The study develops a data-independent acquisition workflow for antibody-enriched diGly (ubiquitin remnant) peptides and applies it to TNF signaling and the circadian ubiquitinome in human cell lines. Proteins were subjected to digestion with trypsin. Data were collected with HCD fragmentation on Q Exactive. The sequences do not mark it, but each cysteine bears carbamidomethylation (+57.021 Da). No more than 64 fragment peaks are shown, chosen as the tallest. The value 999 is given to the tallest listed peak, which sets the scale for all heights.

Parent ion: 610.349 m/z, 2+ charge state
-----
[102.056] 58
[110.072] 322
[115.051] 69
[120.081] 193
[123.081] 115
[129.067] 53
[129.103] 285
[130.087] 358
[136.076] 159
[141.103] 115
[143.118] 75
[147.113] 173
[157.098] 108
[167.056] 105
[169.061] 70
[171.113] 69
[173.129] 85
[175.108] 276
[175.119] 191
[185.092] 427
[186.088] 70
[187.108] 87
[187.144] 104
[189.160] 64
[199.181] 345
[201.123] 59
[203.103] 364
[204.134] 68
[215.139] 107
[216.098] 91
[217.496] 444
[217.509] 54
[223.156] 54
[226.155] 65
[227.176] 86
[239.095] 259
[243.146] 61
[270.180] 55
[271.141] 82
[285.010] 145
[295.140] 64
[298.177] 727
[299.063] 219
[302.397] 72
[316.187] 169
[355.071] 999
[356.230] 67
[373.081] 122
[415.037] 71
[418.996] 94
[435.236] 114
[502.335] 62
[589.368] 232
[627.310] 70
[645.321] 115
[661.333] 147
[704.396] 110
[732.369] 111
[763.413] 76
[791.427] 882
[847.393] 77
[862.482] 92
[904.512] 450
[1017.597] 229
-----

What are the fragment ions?
y1 147.113 | y3 502.335 | y4 589.368 | y5 704.396 | y6 791.427 | y7 904.512 | y8 1017.597 | b2 203.103 | b3 316.187 | y1-H2O 129.103 | y1-NH3 130.087 | b2-H2O 185.092 | b3-H2O 298.177 | a2 175.108

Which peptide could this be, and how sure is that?
TTLISDSK(+114.04)LK (0.99)

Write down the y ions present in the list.
y1, y3, y4, y5, y6, y7 and y8.

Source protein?
Golgin subfamily A member 4 (GOLGA4, Q13439), residues 2116 to 2125.

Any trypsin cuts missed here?
None present.

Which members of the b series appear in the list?
b2 and b3.